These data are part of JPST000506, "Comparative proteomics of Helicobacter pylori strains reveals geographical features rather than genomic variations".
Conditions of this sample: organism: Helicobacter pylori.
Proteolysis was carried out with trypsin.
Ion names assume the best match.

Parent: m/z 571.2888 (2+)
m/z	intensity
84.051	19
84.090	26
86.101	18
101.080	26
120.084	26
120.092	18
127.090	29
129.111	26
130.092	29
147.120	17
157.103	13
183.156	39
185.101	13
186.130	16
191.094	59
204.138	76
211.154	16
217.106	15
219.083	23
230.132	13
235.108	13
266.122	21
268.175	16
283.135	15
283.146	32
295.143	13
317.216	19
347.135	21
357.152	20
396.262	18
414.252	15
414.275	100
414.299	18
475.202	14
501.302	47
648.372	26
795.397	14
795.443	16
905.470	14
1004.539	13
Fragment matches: 204.138 (y2) | 219.083 (b2) | 283.146 (b3-CH4SO) | 317.216 (y3) | 347.135 (b3) | 396.262 (y4-H2O) | 414.275 (y4) | 501.302 (y5) | 648.372 (y6) | 795.443 (y7) | 905.470 (y8-H2O)
Likeliest peptide: M(ox)AQFFSPLGK
Estimated probability: 99%
Also possible: none
PTMs: oxidation on M1
Calculated mass: 1140.5638 Da
Precursor error: -0.6 ppm
Matched intensity: 40%
Measured neutral mass: 1140.563 Da